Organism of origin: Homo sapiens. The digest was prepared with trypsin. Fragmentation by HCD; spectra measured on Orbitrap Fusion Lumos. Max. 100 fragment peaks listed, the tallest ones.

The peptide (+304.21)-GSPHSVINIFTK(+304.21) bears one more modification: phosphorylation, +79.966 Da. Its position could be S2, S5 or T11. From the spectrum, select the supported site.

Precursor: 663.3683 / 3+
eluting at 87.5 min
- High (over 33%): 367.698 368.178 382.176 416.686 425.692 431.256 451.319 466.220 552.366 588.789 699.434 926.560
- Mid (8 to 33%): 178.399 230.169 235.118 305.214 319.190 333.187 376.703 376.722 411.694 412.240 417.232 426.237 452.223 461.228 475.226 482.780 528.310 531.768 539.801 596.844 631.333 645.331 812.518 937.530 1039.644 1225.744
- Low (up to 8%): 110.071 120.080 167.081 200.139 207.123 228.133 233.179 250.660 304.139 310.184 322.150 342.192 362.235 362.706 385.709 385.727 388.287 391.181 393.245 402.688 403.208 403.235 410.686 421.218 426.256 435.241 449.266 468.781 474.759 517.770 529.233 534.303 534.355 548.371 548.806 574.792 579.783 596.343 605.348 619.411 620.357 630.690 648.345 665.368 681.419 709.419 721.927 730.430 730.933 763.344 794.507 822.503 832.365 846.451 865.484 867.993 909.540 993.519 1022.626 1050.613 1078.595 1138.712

There is a fit between b4++ at 382.176, b4 at 763.344 and y8 at 1225.744 and S2, and none between b4++ at 382.176, b4 at 763.344 and y8 at 1225.744 and S5. The evidence from b4++ at 382.176, y2 at 552.366 and y3 at 699.434 fits S2 and not T11. The residue carrying it is S2: (+304.21)-GS(+79.97)PHSVINIFTK(+304.21).

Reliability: secure, 99%
Fragment assignments: {"y3": 699.434, "b5-H2O++": 416.686, "b2-H3PO4": 431.256, "y2": 552.366, "b6-H2O++": 466.220, "y1": 451.319, "b4++": 382.176, "y5": 926.560, "b8++": 588.789, "b5++": 425.692, "b5-H3PO4++": 376.703, "y6": 1039.644, "y4": 812.518, "b6++": 475.226, "b7++": 531.768, "b8-H3PO4++": 539.801, "b4-H3PO4++": 333.187, "b6-H3PO4++": 426.237, "internal-PH": 235.118, "b9++": 645.331, "b7-H3PO4++": 482.780, "b9-H3PO4++ M+1": 596.844, "cleaved tag": 305.214, "y8": 1225.744, "b3-H3PO4": 528.310, "b9-H3PO4++": 596.343, "imm(H)": 110.071, "internal-IN": 228.133, "y7": 1138.712, "b4": 763.344, "internal-PHSVIN": 648.345, "imm(F)": 120.080, "b2": 529.233, "internal-IN-CO": 200.139, "internal-PH-CO": 207.123, "y3-H2O": 681.419, "internal-PHS": 322.150, "b8-H2O++": 579.783, "b4-H3PO4": 665.368, "internal-PHSVI": 534.303, "y5-NH3": 909.540, "y2-H2O": 534.355, "y4-H2O": 794.507, "internal-PHSV": 421.218, "y6-NH3": 1022.626, "internal-PHS-H2O": 304.139, "y10++": 730.430, "b1": 362.235, "b8-H3PO4": 1078.595, "b5-H2O": 832.365}